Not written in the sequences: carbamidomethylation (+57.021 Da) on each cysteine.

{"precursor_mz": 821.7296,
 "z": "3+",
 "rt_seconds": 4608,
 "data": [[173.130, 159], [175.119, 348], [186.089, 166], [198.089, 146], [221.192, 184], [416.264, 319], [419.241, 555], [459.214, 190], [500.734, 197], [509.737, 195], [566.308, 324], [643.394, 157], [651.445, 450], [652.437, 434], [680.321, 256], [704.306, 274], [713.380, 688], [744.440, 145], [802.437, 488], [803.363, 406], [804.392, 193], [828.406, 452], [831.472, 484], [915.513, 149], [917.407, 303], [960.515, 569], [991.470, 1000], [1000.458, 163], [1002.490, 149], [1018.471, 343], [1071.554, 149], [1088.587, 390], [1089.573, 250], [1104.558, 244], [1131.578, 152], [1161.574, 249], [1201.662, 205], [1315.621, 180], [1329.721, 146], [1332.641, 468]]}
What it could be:
* M[Oxidation]DDRVAVNTLGNGLYDFFPFR [high, 99%]
Mods: oxidation on M1; Mass error: -0.8 ppm; Intensity explained: 52%; Measured neutral mass: 2462.167 Da; Residues the ladder does not order: M1-A6, V7-N8, G11-N12, P19-F20
Matched peaks: [(991.470, "y7"), (713.380, "y5"), (419.241, "y3"), (1332.641, "y11"), (828.406, "y6"), (175.119, "y1"), (1018.471, "b9"), (566.308, "y4"), (917.407, "b8"), (704.306, "b6"), (680.321, "b13++"), (1161.574, "y9"), (1104.558, "y8"), (500.734, "b9-H2O++"), (509.737, "b9++"), (459.214, "b8++"), (1315.621, "y11-NH3"), (1000.458, "b9-H2O")]

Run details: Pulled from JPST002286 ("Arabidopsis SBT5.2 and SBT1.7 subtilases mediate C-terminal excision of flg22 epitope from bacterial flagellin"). Sample conditions: organism: Arabidopsis thaliana; strain: Columbia; material: submerged culture medium; genotype: wild type; medium: B5 liquid medium with 1% sucrose; extract: Lys-C/trypsin digest. The enzyme used for digestion was trypsin. Instrument used: Q Exactive. Fragmentation used: HCD.